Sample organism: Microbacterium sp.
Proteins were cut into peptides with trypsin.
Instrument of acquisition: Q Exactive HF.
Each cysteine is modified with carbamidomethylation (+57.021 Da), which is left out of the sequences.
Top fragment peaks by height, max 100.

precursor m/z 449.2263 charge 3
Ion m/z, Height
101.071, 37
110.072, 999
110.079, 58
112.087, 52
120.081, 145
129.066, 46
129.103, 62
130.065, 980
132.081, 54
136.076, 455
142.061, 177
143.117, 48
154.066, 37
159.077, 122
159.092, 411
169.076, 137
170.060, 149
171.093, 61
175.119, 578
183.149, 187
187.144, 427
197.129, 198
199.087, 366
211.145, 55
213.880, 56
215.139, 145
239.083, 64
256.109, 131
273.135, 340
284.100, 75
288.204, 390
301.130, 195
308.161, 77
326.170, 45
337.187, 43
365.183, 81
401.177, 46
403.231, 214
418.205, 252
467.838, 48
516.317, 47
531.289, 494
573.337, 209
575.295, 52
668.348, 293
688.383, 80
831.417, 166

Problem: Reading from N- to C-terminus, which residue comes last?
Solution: R, that is, arginine.

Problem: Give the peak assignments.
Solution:
y1 +R 175.12
y3 +QD 418.21
y4 +L 531.29
y5 +H 668.35
y6 +Y 831.42
b2 +NW 301.13
y3-17 401.18
b2-17 284.10
a2 273.14
int. TL-28 187.14
int. TL-18 197.13
int. TL 215.14
immonium Q 101.07
immonium H 110.07
immonium R-17 112.09
immonium Y 136.08
immonium W 159.09

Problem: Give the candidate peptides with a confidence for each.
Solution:
  NWTLYHLQDR (confidence 99%)

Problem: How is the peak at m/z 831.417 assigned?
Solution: You are looking at y6 at m/z 831.417, which corresponds to the last 6 residues (YHLQDR), charge 1+.

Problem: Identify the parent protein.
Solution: Glutamate decarboxylase (F6W70_06305, A0AAD3X4B0, Microbacterium maritypicum), residues 385 to 394 (other genes whose proteins hold it: 2).

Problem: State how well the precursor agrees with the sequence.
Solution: -0.3 ppm, based on a calculated m/z of 449.2264.